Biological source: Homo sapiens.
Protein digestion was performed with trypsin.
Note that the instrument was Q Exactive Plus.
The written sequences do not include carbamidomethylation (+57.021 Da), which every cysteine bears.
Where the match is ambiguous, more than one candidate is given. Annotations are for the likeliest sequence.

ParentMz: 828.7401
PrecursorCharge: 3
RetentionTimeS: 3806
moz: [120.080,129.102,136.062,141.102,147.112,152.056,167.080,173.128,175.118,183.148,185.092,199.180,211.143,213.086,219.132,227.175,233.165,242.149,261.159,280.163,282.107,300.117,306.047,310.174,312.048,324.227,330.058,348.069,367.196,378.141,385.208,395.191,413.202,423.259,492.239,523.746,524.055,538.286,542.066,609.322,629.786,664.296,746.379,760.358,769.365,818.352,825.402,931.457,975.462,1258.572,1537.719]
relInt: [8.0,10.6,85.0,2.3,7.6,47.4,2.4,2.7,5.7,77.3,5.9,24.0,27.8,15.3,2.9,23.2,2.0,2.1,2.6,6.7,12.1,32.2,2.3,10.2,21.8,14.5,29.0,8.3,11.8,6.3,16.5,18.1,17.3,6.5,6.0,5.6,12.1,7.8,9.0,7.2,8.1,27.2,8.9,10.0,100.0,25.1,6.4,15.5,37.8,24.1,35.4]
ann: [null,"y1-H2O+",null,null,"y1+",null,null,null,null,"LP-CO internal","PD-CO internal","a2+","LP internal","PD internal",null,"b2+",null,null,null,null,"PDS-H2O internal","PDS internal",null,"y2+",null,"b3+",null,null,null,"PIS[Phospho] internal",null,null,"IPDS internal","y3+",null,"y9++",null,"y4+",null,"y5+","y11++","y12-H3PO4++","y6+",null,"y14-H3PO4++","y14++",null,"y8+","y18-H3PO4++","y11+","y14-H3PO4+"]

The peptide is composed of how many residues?
It contains 22 residues.

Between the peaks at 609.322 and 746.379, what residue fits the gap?
Gap: 137.057 | Match: histidine (H) | Residue mass: 137.059

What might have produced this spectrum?
1) LLPIPDSLPIS[Phospho]PDDGQHADIYK 0.99